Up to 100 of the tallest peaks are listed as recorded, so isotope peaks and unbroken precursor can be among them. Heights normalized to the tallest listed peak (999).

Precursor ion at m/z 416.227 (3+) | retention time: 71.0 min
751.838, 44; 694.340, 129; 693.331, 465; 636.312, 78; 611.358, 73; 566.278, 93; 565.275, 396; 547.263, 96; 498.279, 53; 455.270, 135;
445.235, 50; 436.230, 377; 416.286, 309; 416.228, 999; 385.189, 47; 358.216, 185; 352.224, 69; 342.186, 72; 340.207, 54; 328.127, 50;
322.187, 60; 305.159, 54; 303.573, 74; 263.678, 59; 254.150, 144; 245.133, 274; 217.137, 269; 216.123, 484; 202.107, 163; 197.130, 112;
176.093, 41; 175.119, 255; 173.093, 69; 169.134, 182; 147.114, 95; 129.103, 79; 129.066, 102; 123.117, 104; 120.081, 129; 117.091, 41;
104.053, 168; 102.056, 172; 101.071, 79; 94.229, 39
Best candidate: MILPVGAENFR - 99%
Molecular formula: C56H91N15O15S | Monoisotopic mass: 1245.6540 Da | Bond coverage: 9 of 10 | Observed mass: 1245.659 Da | Residues the ladder does not order: M1-I2
Labelled peaks:
175.119: y1+
322.187: y2+
436.230: y3+
565.275: y4+
636.312: y5+
693.331: y6+
445.235: y8++
245.133: b2+
358.216: b3+
455.270: b4+
611.358: b6+
305.159: y2-NH3+
547.263: y4-H2O+
340.207: b3-H2O+
217.137: a2+
416.228: parent+++
101.071: internal GA-CO
129.066: internal GA
169.134: internal PV-CO
197.130: internal PV
254.150: internal PVG
102.056: imm(E)
104.053: imm(M)
120.081: imm(F)
566.278: y4+ isotope
694.340: y6+ isotope

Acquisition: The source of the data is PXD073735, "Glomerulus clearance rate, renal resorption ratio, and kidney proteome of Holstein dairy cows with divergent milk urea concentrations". Sample source (organism): Bos taurus. Protease for the digest: trypsin. The spectra were recorded on Q Exactive HF.